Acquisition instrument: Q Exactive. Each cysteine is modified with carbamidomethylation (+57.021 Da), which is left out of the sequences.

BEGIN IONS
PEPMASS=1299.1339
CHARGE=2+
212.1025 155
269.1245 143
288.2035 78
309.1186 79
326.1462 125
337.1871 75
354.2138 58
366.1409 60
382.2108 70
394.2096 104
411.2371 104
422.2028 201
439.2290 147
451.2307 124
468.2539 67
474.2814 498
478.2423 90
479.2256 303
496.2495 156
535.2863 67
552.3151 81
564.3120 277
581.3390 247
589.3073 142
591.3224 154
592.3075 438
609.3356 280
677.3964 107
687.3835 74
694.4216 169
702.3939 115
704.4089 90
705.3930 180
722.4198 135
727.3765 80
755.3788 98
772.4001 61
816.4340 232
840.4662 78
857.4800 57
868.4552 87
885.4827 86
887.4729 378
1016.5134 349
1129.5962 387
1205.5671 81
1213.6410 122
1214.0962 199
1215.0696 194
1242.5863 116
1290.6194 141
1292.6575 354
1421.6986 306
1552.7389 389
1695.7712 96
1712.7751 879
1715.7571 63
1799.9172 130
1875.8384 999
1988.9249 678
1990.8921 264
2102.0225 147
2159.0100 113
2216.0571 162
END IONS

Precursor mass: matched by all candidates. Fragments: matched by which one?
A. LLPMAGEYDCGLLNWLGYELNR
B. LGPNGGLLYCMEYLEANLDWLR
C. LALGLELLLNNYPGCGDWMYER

The answer is B, LGPNGGLLYCMEYLEANLDWLR. How many b and y ions match? 1 for A, 24 for B and 1 for C.

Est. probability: 0.99
Fragment assignments: {"int(PN)": 212.10, "int(GPN)": 269.12, "y2": 288.20, "int(GPNG)": 326.15, "a4": 354.21, "b4": 382.21, "a5": 411.24, "b5-NH3": 422.20, "b5": 439.23, "a6": 468.25, "y3": 474.28, "b6-H2O": 478.24, "b6-NH3": 479.23, "b6": 496.25, "int(PNGGLL)": 552.32, "a7": 581.34, "y4": 589.31, "b7-H2O": 591.32, "b7-NH3": 592.31, "b7": 609.34, "a8": 694.42, "y5": 702.39, "b8-H2O": 704.41, "b8-NH3": 705.39, "b8": 722.42, "y6": 816.43, "a9": 857.48, "b9-NH3": 868.46, "b9": 885.48, "y7": 887.47, "y8": 1016.51, "y9": 1129.60, "y20-NH3^2": 1205.57, "y21^2": 1242.59, "precursor-NH3^2": 1290.62, "y10": 1292.66, "y11": 1421.70, "y12": 1552.74, "y13": 1712.78, "y14": 1875.84, "y15": 1988.92, "y16": 2102.02, "y17": 2159.01, "y18": 2216.06}